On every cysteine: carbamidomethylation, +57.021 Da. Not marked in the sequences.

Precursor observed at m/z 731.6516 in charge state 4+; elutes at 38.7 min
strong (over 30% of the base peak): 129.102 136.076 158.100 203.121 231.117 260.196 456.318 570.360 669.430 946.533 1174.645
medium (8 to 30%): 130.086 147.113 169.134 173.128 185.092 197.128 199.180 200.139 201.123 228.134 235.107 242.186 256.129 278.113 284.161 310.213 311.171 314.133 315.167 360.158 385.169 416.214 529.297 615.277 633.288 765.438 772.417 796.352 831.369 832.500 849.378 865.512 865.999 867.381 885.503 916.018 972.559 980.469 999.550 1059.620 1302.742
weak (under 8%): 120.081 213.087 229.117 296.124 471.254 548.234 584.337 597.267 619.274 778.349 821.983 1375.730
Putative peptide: MVETTAYALLTSLNLKDINYVNPVIK (0.99)
Modifications: none
Precursor mass error: -0.1 ppm
Bonds covered: 19 of 25
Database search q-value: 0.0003
Fragment ions: a2 203.121; immonium Y 136.076; y4 456.318; y5 570.360; y2 260.196; y10 1174.645; b2 231.117; y8 946.533; y1-H2O 129.102; y6 669.430; int PV 197.128; b8 867.381; y16(2+) 916.018; y7 832.500; y11 1302.742; y1 147.113; int VNP 311.171; int PV-CO 169.134; b6 633.288; b8-H2O 849.378; int LN 228.134; b6-H2O 615.277; b7 796.352; y9 1059.620; int SLN 315.167; int AY 235.107; int SL 201.123; int PVI 310.213; y2-H2O 242.186; b3 360.158; y17(2+) 972.559; int TSLN 416.214; int LN-CO 200.139; b9 980.469; int NY 278.113; y1-NH3 130.086; int SL-CO 173.128; y13(2+) 765.438; int VE 229.117; b7-H2O 778.349; int NLKD 471.254; y14(2+) 821.983

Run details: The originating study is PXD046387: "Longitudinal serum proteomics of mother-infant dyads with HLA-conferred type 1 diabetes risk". Biological source: Homo sapiens. Experimental condition: material: serum; clinical group: HLA-conferred type 1 diabetes risk; time: time of delivery. The proteins were cleaved with trypsin. MS/MS on Q Exactive HF, fragmentation by HCD.